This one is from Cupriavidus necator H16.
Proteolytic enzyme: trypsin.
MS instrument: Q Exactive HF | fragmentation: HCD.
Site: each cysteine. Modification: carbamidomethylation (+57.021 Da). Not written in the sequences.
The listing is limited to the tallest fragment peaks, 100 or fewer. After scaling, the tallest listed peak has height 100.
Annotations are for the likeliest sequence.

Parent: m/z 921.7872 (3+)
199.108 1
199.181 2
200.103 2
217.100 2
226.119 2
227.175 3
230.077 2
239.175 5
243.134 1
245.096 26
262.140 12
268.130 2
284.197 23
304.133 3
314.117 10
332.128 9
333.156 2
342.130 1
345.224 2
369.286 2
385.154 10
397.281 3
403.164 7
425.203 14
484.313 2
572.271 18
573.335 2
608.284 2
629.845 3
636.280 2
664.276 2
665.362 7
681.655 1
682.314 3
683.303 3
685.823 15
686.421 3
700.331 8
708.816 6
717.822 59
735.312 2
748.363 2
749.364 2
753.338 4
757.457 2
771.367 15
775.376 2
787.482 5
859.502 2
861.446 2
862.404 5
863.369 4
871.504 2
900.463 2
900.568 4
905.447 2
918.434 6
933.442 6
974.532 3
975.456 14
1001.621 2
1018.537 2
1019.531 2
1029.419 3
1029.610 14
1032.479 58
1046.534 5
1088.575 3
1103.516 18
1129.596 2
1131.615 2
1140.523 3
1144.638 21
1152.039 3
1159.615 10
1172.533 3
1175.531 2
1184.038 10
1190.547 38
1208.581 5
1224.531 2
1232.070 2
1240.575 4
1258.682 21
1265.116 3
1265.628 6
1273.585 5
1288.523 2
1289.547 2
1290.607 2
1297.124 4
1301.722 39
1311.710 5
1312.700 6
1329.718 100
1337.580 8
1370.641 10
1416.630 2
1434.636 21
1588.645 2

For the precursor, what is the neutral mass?
Neutral mass: 2762.340 Da; formula: (m/z − 1.00728) × 3.

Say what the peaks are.
262.140 is y2, 425.203 is y3, 572.271 is y4, 700.331 is y5, 771.367 is y6, 918.434 is y7, 975.456 is y8, 1032.479 is y9, 1103.516 is y10, 1190.547 is y11, 1337.580 is y12, 1434.636 is y13, 717.822 is y13²⁺, 753.338 is y14²⁺, 1140.523 is y20²⁺, 1184.038 is y21²⁺, 1240.575 is y22²⁺, 1297.124 is y23²⁺, 284.197 is b3, 397.281 is b4, 484.313 is b5, 787.482 is b7, 900.568 is b8, 1029.610 is b9, 1144.638 is b10, 1258.682 is b11, 629.845 is b11²⁺, 1329.718 is b12, 665.362 is b12²⁺, 682.314 is y5-H2O, 683.303 is y5-NH3, 1172.533 is y11-H2O, 1273.585 is y12-CH4SO, 1370.641 is y13-CH4SO, 1416.630 is y13-H2O, 685.823 is y13-CH4SO²⁺, 708.816 is y13-H2O²⁺, 1152.039 is y21-CH4SO²⁺, 1175.531 is y21-NH3²⁺, 1208.581 is y22-CH4SO²⁺, 1232.070 is y22-NH3²⁺, 1265.116 is y23-CH4SO²⁺, 1311.710 is b12-H2O, 1312.700 is b12-NH3, 369.286 is a4, 1001.621 is a9, 1301.722 is a12, 199.181 is int(LL-CO), 200.103 is int(AQ), 217.100 is int(PM[+15.9949]-CO), 227.175 is int(LL), 230.077 is int(DN), 243.134 is int(LE), 245.096 is int(PM[+15.9949]), 314.117 is int(PM[+15.9949]S-H2O), 332.128 is int(PM[+15.9949]S), 333.156 is int(AGGF), 403.164 is int(APM[+15.9949]S), 1265.628 is y23-CH4SO²⁺ iso1

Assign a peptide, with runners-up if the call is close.
  AVLLSFRLEDNAPM[+15.9949]SAGGFAQFYDK, 0.99

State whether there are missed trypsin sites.
The peptide has 1, after R7.

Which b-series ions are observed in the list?
b3, b4, b5, b7, b8, b9, b10, b11 and b12.